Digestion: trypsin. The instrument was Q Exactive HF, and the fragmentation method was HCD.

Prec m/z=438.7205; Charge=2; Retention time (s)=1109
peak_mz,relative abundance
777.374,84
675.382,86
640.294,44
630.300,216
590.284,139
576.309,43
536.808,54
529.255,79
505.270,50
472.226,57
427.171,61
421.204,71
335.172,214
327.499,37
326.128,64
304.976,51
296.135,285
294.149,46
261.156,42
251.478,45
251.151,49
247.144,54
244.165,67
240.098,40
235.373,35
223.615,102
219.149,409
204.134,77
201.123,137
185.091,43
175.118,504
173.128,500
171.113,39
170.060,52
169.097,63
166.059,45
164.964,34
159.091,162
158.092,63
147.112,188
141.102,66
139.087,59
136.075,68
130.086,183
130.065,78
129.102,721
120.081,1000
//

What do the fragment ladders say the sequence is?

The neutral mass of the precursor (m/z 438.7205, 2+) is 875.426 Da.

y series from the C-terminal end, starting value H2O + H+ (19.018):
y1 147.112: +128.094 = K
y2 204.134: +57.022 = G
y3 335.172: +131.038 = M
y4 472.226: +137.054 = H
y5 529.255: +57.029 = G
y6 630.300: +101.045 = T
y7 777.374: +147.074 = F
Subtract the last y ion from the whole peptide (MH+): 99.06 = V

Record: peptide VFTGHMGK, matched; mass 875.432 Da, calculated.

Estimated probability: 99%
Explained peaks:
147.112: y(1)
204.134: y(2)
335.172: y(3)
472.226: y(4)
529.255: y(5)
630.300: y(6)
777.374: y(7)
247.144: b(2)
129.102: y(1)-H2O
130.086: y(1)-NH3
219.149: a(2)
296.135: int TGH
326.128: int GHM
427.171: int TGHM
120.081: imm(F)